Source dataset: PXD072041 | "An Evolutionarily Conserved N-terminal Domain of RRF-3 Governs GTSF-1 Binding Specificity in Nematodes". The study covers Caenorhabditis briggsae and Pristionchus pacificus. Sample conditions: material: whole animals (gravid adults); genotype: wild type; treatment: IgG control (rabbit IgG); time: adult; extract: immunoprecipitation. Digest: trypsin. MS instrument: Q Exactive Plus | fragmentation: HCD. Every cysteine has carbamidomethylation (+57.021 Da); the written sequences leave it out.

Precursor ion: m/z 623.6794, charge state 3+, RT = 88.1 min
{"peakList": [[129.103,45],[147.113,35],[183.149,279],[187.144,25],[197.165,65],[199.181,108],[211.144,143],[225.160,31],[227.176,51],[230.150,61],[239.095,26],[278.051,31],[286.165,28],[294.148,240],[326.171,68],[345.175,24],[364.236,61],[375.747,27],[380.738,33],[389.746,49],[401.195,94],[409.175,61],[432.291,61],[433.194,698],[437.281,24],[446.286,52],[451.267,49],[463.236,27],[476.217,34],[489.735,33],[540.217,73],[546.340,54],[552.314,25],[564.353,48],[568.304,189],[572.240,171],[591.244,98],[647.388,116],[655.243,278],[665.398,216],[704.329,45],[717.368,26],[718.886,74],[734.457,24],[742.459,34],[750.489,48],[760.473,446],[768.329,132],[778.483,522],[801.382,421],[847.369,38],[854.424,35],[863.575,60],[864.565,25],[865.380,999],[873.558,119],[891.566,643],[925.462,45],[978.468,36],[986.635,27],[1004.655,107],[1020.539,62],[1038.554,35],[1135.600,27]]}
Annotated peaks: y1 = 147.113, y2 = 294.148, y3 = 409.175, y4 = 540.217, y5 = 655.243, y6 = 768.329, y7 = 865.380, y7(2+) = 433.194, y8 = 978.468, y8(2+) = 489.735, b2 = 227.176, b3 = 364.236, b4 = 451.267, b5 = 564.353, b6 = 665.398, b7 = 778.483, b7(2+) = 389.746, b8 = 891.566, b8(2+) = 446.286, b9 = 1004.655, y1-18 = 129.103, y2-64 = 230.150, y3-64 = 345.175, y4-64 = 476.217, y5-64 = 591.244, y6-64 = 704.329, y7-64 = 801.382, y7-18 = 847.369, y7-64(2+) = 401.195, b5-18 = 546.340, b6-18 = 647.388, b7-18 = 760.473, b7-18(2+) = 380.738, b8-18 = 873.558, b8-18(2+) = 437.281, b9-18 = 986.635, a2 = 199.181, a7 = 750.489, a8 = 863.575, int. IP-28 = 183.149, int. IP = 211.144, int. PID = 326.171, int. PIDMD = 572.240
Candidate peptides:
  LIHSLTLLIPIDMDM[Oxidation]K (confidence 99%)
Modifications: oxidation on M15
Error: +0.7 ppm